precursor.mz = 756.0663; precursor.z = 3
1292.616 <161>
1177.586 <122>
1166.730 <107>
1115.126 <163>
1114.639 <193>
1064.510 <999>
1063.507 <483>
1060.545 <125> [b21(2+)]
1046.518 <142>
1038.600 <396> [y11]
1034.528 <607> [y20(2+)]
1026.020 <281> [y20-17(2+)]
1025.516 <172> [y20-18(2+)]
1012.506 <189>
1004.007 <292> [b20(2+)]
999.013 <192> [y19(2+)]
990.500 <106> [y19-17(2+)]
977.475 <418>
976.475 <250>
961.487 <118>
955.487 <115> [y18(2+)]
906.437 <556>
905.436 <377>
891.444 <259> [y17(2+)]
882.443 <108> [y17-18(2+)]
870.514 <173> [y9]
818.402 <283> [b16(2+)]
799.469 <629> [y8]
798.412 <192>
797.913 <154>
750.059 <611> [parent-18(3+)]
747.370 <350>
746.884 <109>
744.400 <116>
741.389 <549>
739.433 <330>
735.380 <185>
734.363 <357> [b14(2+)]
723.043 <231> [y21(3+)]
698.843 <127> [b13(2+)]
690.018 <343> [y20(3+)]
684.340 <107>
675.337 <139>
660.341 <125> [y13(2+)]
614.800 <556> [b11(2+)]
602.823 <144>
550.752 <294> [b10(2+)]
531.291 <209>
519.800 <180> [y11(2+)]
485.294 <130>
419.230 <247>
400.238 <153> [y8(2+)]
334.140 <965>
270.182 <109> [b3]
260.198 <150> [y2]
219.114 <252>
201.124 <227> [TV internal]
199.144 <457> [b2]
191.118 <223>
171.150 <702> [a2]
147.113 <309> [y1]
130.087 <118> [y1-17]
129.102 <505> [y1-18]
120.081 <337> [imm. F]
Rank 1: VVASKFDTVDKPAAPAAATQLK with a calcium ion in place of two protons (+37.947 Da) (unlocalised)
Estimated confidence: 0.90
Other candidates: none in contention
From protein: S-layer protein (slp, Q6M088)
Protein's organism: Methanococcus maripaludis

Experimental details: Organisms in this study: Nitratidesulfovibrio vulgaris str. Hildenborough and Methanococcus maripaludis S2. The sample: treatment: monoculture; material: whole cells; medium: CCMA medium, anaerobic, 37 °C; time: stationary phase. Protease used: trypsin. Fragmentation was carried out by HCD, with Orbitrap Exploris 480 as the instrument.